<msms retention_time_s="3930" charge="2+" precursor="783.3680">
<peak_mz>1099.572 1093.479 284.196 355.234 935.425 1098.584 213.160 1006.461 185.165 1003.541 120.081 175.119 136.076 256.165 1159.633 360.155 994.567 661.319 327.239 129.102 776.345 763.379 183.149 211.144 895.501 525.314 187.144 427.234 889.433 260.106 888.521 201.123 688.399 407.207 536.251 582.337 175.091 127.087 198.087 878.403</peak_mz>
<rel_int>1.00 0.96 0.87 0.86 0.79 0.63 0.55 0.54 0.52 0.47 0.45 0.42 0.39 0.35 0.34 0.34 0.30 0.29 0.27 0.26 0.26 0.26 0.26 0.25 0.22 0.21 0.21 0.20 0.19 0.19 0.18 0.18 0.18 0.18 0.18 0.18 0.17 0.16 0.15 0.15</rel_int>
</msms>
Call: [Gln->pyro-Glu]-QFTISAGDQVETMR (confidence 99%)
Modifications: cyclisation to pyroglutamate on the N-terminus
Elemental formula: C66H104N18O24S
Explained intensity: 23%
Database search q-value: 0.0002
Measured neutral mass: 1564.721 Da
Residues whose order the peaks leave open: Q1-T3, I4-S5, Q9-V10, T12-M13
Labelled peaks: y8 935.425; y9 1006.461; immonium F 120.081; y1 175.119; b3 360.155; y6 763.379; y3 407.207; y4 536.251; y7 878.403

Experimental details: Experimental condition: organism: Metallosphaera javensis and Candidatus Micrarchaeota ARM-1; material: whole cells; treatment: co-culture with symbiont ARM-1. Enzyme: trypsin. Acquisition: HCD on Orbitrap Exploris 480.